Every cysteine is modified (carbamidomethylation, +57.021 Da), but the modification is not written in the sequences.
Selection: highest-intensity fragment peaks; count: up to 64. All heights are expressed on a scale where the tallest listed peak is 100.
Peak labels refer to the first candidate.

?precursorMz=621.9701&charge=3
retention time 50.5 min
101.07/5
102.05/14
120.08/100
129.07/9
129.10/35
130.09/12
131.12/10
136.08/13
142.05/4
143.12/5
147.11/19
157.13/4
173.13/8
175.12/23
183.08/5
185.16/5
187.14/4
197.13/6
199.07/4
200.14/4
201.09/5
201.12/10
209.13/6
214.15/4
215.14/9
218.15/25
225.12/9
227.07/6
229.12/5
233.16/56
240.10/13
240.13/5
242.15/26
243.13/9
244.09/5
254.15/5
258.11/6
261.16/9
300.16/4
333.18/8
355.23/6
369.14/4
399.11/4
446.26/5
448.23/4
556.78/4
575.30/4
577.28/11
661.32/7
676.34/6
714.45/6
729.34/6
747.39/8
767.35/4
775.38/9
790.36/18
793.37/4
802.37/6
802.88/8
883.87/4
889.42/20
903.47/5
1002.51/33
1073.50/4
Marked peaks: y1 at 147.11, y2 at 218.15, y3 at 333.18, y4 at 446.26, y5 at 575.30, y7 at 775.38, y8 at 903.47, y14++ at 802.37, b2 at 261.16, y1-H2O at 129.10, y1-NH3 at 130.09, y2-H2O at 200.14, y2-NH3 at 201.12, y13-NH3++ at 729.34, y14-H2O++ at 793.37, a2 at 233.16, int. IDA at 300.16, Q immonium at 101.07, E immonium at 102.05, F immonium at 120.08, y14++ 13C at 802.88
Sequence: FIEQEANEKAEEIDAK, high, 99%
PTMs: none
Formula: C80H126N20O31
Theoretical neutral mass: 1862.8898 Da
Intensity explained: 50%
Backbone bonds with an ion: 8 of 15
Measured neutral mass: 1862.888 Da

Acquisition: The sample under study is from Homo sapiens. Sample conditions: run type: fraction series; material: post-mortem brain tissue; clinical group: dementia; fraction: ERLIC fraction 11. Spectra were acquired by HCD fragmentation.